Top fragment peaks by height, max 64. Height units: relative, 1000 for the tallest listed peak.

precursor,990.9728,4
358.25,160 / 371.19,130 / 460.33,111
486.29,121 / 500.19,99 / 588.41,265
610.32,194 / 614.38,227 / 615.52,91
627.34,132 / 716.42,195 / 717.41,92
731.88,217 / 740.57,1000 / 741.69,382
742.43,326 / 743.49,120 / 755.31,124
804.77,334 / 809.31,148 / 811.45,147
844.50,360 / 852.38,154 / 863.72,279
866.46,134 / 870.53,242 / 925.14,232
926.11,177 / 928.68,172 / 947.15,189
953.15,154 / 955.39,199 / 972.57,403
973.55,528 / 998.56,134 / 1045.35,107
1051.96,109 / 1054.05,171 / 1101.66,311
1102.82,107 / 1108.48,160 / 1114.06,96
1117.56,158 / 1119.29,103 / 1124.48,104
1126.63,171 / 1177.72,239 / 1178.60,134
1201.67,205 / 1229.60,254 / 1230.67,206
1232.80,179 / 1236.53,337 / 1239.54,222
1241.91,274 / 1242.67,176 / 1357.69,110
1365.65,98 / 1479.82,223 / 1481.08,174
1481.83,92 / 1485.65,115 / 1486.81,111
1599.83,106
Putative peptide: FQALQQQQ[Deamidated]QQQQNQQQQNQQPQQQQQQQQNPK, probability 0.30 or FQALQQQQQ[Deamidated]QQQNQQQQNQQPQQQQQQQQNPK, probability 0.25 or FQALQQ[Deamidated]QQQQQQNQQQQNQQPQQQQQQQQNPK, probability 0.15 or FQALQQQ[Deamidated]QQQQQNQQQQNQQPQQQQQQQQNPK, probability 0.10
Observed mass: 3959.862 Da
Assignments for the first candidate:
358.25  y3
460.33  b4
486.29  y4
588.41  b5
614.38  y5
615.52  y5 13C
716.42  b6
717.41  b6 13C
740.57  y12++
742.43  y6
743.49  y6 13C
804.77  y13++
844.50  b7
870.53  y7
973.55  b8
998.56  y8
1101.66  b9
1102.82  b9 13C
1117.56  y18++
1126.63  y9
1177.72  b19++
1201.67  a10
1229.60  b10
1230.67  b10 13C
1232.80  b20-H2O++
1236.53  y10-H2O
1241.91  b20++
1357.69  b11
1479.82  y12
1599.83  b13

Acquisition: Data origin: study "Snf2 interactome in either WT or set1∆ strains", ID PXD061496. This sample is of Saccharomyces cerevisiae origin. Conditions of this sample: material: Snf2-GFP affinity purification; extract: GFP nanobody pull-down, in-gel trypsin digest. Protease for the digest: trypsin. The mass spectrometer used for acquisition was Orbitrap Fusion. Low-resolution MS/MS; allow 0.5 m/z on fragment masses.